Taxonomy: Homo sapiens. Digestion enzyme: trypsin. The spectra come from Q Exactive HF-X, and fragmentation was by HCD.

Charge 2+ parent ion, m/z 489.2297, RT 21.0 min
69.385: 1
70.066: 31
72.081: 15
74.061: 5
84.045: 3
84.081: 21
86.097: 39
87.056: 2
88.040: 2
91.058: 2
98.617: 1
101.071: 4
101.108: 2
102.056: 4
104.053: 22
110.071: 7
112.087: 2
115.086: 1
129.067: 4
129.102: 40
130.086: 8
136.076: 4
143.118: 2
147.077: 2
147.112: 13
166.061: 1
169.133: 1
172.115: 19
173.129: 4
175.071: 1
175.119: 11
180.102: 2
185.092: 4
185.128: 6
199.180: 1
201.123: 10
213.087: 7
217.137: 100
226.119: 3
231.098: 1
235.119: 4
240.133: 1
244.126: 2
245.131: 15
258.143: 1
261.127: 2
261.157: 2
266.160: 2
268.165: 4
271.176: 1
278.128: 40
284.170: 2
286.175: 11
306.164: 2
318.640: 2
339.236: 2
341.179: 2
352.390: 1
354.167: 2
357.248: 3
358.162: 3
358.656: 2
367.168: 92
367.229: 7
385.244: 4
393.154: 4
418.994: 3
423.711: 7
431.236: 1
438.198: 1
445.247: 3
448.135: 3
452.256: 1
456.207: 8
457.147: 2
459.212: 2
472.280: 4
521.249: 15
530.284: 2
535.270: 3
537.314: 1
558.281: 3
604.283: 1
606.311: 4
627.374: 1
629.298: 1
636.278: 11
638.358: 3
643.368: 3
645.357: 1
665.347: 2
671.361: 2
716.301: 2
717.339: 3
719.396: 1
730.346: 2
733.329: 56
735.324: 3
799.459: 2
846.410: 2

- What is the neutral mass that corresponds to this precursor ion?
  Result 976.445 Da; calc: (m/z − 1.00728) × 2.

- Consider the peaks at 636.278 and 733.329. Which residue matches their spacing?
  The residue matching the gap of 97.051 is proline (P), residue mass 97.053.

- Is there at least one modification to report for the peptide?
  No modification to report.

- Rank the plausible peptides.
  MLPDKDCR, 99%

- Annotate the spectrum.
  70.066 [immonium P], 84.081 [immonium K-NH3], 86.097 [immonium L/I], 88.040 [immonium D], 101.108 [immonium K], 104.053 [immonium M], 112.087 [immonium R-NH3], 175.119 [y1], 185.092 [internal PD-CO], 213.087 [internal PD], 217.137 [a2], 245.131 [b2], 261.127 [y4^2], 278.128 [y2], 318.640 [y5^2], 341.179 [internal PDK], 358.162 [y6-H2O^2], 358.656 [y6-NH3^2], 367.168 [y6^2], 393.154 [y3], 423.711 [y7^2], 456.207 [internal PDKD], 521.249 [y4], 636.278 [y5], 716.301 [y6-NH3], 733.329 [y6], 846.410 [y7]
Likely co-fragmented peptide: GANRTETVTSFRK (3+, m/z 489.59): 129.067 [b2], 147.112 [y1], 537.314 [y4], 629.298 [b6], 638.358 [y5], 730.346 [b7]